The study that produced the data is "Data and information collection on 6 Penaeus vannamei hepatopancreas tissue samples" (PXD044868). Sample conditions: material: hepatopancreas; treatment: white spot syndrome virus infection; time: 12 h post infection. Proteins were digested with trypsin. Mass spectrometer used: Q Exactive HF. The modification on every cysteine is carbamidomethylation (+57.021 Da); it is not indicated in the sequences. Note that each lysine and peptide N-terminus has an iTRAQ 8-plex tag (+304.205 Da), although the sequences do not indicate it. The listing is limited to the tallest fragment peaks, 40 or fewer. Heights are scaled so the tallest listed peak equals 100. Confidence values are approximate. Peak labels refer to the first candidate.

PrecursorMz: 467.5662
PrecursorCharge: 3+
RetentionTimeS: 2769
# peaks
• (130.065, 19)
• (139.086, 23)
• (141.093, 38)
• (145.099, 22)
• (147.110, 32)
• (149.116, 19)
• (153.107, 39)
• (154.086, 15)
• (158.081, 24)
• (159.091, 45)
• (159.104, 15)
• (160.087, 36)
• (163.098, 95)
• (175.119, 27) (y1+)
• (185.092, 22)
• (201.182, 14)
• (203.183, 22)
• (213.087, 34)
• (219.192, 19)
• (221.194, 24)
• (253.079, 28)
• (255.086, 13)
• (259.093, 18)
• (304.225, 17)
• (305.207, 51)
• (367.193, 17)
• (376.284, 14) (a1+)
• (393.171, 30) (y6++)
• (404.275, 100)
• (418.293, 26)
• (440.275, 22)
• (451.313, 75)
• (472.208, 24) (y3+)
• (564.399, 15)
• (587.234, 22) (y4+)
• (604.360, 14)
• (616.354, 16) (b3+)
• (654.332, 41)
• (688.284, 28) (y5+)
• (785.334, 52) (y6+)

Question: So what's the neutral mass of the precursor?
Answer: M = (m/z − 1.00728) × 3 = 1399.677 Da.

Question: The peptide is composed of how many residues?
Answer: Residues: 9.

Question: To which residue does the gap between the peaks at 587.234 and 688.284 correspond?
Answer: That is a gap of 101.050, so it matches threonine (T) (residue mass 101.048).

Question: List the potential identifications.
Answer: VPDPTDCHR (very high)